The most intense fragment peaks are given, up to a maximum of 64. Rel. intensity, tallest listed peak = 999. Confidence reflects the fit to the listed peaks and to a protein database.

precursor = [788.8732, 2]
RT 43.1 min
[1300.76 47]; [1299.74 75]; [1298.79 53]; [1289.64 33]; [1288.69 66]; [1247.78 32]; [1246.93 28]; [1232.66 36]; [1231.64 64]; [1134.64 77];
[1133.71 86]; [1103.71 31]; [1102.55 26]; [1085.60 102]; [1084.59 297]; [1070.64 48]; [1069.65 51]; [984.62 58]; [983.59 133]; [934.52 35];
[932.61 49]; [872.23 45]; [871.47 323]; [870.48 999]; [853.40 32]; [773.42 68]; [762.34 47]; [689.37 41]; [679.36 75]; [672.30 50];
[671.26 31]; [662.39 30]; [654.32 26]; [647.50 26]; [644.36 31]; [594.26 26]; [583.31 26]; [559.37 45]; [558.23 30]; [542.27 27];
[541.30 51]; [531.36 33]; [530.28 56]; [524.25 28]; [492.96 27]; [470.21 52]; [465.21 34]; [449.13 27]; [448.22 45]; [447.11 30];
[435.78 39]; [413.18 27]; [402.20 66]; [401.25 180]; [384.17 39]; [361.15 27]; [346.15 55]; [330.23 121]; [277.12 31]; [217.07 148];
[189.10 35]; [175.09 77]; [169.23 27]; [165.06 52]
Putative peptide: SSNGFTLPGWEPER
Confidence in the match: confident
Calculated mass: 1575.7318 Da; Share of listed intensity explained: 60%; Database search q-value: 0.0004; Protein match: Mannonate dehydratase (uxuA, B8I4H4); Measured neutral mass: 1575.732 Da
Marked peaks:
* 346.15 = b_4
* 384.17 = y_3-NH3
* 401.25 = y_3
* 402.20 = y_3 13C
* 435.78 = y_7^2
* 465.21 = a_5
* 530.28 = y_4
* 594.26 = b_6
* 679.36 = a_7
* 689.37 = b_7-H2O
* 773.42 = y_6
* 853.40 = y_7-NH3
* 870.48 = y_7
* 871.47 = y_7 13C
* 983.59 = y_8
* 984.62 = y_8 13C
* 1084.59 = y_9
* 1085.60 = y_9 13C
* 1231.64 = y_10
* 1232.66 = y_10 13C
* 1288.69 = y_11
* 1289.64 = y_11 13C

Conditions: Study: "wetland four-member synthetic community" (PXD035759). Sample details: organism: Ruminiclostridium cellulolyticum + Desulfovibrio vulgaris + Methanospirillum hungatei + Methanosaeta concilii; strain: H10 + Hildenborough + JF-1 + GP6; material: cells (quad-culture cell pellet); medium: modified VM medium with 10 g/L cellulose. enzyme=trypsin. Fragmentation: HCD; instrument: LTQ Orbitrap Elite. MS2 resolution: low (0.5 m/z tolerance).